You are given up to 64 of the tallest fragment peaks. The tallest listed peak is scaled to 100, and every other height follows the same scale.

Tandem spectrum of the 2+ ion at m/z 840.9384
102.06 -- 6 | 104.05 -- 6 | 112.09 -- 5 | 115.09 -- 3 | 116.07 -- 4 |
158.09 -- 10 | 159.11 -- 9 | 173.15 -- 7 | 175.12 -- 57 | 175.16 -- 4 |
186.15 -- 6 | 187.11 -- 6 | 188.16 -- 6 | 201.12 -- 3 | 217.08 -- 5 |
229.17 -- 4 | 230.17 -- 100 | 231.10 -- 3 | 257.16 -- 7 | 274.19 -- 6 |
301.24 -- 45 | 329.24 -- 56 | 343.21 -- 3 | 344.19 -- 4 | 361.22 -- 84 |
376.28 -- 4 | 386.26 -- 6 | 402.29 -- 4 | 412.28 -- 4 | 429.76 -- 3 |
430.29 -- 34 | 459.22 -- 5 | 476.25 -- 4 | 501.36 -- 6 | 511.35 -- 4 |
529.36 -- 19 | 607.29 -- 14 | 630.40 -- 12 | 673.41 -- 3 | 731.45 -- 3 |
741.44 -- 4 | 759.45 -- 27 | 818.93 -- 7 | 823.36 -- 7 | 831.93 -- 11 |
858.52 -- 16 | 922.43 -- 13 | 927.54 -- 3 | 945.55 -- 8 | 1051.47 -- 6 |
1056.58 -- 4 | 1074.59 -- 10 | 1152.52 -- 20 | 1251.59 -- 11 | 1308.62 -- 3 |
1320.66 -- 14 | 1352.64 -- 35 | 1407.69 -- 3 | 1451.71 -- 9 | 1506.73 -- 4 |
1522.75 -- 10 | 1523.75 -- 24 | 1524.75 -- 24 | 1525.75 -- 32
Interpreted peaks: y1 +R at 175.12; y2 +V at 274.19; y3 +S at 361.22; y4 +D at 476.25; y5 +M at 607.29; y7 +SE at 823.36; y8 +V at 922.43; y9 +E at 1051.47; y10 +T at 1152.52; y11 +V at 1251.59; y12 +T at 1352.64; b1 +[+229.1629]-V at 329.24; b2 +T at 430.29; b3 +V at 529.36; b4 +T at 630.40; b5 +E at 759.45; b6 +V at 858.52; b7 +S at 945.55; b8 +E at 1074.59; b10 +MD at 1320.66; b11 +S at 1407.69; y1-NH3 at 158.09; y2-NH3 at 257.16; y3-H2O at 343.21; y3-NH3 at 344.19; y4-NH3 at 459.22; b2-H2O at 412.28; b3-H2O at 511.35; b5-H2O at 741.44; b7-H2O at 927.54; b8-H2O at 1056.58; a1 at 301.24; a2 at 402.29; a3 at 501.36; a5 at 731.45; prec-H2O++ at 831.93; int VS-CO at 159.11; int VS at 187.11; int TV at 201.12; int SE at 217.08; int TE at 231.10; immonium E at 102.06; immonium M at 104.05; immonium R-NH3 at 112.09; intact tag at 230.17
Candidates, best first:
1. [+229.1629]-VTVTEVSEMDSVR [firm]
Modifications: a TMT 6/10/11-plex tag on the N-terminus
Chemical formula: C67[13C]4H122N17[15N]O26S
Monoisotopic mass: 1679.8603 Da
Matched intensity: 82%
Taxon: Oreochromis niloticus
Observed mass: 1679.862 Da

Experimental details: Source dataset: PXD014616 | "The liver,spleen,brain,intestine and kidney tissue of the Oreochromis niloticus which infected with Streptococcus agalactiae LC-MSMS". Sample from Oreochromis niloticus niloticus. The sample: fraction: 5. The proteins had been digested by trypsin. Instrument used: Q Exactive. Fragmentation used: HCD.